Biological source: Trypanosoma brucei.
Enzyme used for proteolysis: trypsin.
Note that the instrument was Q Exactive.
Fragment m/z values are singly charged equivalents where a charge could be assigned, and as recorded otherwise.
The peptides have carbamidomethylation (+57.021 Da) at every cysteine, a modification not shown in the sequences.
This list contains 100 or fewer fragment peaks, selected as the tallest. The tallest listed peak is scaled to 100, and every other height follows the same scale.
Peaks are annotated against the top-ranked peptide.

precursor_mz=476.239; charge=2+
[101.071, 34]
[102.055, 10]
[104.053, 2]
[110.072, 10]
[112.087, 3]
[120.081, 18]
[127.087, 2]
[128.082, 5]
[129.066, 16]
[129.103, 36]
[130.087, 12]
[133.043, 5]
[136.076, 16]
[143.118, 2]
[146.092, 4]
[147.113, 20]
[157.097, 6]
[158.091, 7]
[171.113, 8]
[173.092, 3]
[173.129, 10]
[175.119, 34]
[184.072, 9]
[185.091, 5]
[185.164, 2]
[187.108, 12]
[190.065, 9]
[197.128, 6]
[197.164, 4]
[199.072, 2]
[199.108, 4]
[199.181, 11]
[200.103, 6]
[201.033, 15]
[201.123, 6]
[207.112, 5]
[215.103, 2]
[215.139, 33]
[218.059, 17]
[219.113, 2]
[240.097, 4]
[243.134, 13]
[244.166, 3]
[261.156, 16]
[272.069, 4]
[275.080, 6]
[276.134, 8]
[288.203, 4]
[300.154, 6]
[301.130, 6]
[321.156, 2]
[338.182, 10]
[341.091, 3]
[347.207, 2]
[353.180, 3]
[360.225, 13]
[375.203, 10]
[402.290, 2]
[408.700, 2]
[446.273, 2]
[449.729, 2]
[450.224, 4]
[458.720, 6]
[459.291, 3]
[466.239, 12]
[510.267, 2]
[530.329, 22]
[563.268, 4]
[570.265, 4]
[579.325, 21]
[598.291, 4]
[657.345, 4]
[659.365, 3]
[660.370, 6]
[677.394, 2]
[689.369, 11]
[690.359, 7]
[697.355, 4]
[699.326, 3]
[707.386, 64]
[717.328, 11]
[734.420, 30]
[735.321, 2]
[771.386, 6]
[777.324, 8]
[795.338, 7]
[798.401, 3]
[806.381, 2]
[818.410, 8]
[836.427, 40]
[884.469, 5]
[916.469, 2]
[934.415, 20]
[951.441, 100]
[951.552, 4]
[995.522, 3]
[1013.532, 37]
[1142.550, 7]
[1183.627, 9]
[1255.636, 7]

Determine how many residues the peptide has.
Length: 9 residues.

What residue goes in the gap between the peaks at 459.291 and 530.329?
The separation is 71.038, consistent with alanine (A) at residue mass 71.037.

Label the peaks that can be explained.
120.08 -> immonium F | 129.10 -> y1-H2O | 130.09 -> y1-NH3 | 133.04 -> immonium C(cam) | 147.11 -> y1 | 190.07 -> a2 | 218.06 -> b2 | 261.16 -> y2 | 275.08 -> b3 | 360.23 -> y3 | 459.29 -> y4 | 530.33 -> y5 | 660.37 -> y6-NH3 | 677.39 -> y6 | 734.42 -> y7

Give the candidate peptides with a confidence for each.
GCGFAVVNK (confident)